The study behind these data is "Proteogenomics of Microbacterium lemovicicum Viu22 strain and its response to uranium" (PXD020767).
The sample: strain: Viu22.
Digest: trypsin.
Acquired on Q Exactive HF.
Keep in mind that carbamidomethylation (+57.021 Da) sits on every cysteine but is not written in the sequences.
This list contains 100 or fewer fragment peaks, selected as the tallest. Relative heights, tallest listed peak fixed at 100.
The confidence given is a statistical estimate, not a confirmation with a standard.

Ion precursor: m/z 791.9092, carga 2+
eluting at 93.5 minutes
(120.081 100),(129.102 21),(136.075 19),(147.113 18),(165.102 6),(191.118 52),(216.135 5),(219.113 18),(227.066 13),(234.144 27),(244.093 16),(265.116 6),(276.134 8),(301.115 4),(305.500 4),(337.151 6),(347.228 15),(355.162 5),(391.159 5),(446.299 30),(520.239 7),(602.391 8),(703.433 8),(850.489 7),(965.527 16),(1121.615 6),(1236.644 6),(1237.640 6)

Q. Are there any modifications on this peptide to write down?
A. None to report.

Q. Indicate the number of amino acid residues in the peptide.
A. A total of 15 residues.

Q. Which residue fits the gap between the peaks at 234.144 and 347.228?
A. The gap comes to 113.084. The residue that fits is leucine or isoleucine (L/I), residue mass 113.084.

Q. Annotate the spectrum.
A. 147.113: y(1); 234.144: y(2); 347.228: y(3); 446.299: y(4); 602.391: y(6); 703.433: y(7); 965.527: y(9); 1121.615: y(11); 1236.644: y(12); 219.113: b(2); 129.102: y(1)-H2O; 216.135: y(2)-H2O; 191.118: a(2); 244.093: internal QD; 276.134: internal FQ; 301.115: internal QDG; 391.159: internal FQD; 120.081: imm. F; 1237.640: y(12) M+1

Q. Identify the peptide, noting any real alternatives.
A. AFQDGVDFTGVVLSK
Conf.: 0.99

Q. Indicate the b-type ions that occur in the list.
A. b2.

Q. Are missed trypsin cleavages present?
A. Missed cleavages: none.